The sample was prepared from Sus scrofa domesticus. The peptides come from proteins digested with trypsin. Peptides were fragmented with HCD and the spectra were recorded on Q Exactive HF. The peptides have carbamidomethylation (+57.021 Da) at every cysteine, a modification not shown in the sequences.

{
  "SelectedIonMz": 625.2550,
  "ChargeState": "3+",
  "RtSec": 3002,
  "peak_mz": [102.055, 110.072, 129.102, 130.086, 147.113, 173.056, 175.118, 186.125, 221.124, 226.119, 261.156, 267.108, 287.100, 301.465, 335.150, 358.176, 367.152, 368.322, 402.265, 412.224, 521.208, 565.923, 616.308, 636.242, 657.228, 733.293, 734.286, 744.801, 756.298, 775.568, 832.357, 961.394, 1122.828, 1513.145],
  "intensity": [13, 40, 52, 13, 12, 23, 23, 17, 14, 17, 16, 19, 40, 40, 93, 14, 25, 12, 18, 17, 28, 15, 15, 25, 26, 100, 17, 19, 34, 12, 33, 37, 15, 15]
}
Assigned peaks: y1 (175.118), y2 (335.150), y4 (521.208), y5 (636.242), y6 (733.293), y6(2+) (367.152), y7 (832.357), y8 (961.394), y12(2+) (744.801), b2 (173.056), b3 (287.100), int(EH) (267.108), imm(E) (102.055), imm(H) (110.072)
Possible identities: {"DGNVTCEHEVPDADCR": 0.99}
Modified residues: only the fixed ones
Molecular formula: C72H112N24O31S2
Mass error: +3.5 ppm
Matched intensity: 57%
Cleavages seen: 10 of 15
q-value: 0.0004
Residues whose order the peaks leave open: D1-G2, T5-H8, A13-D14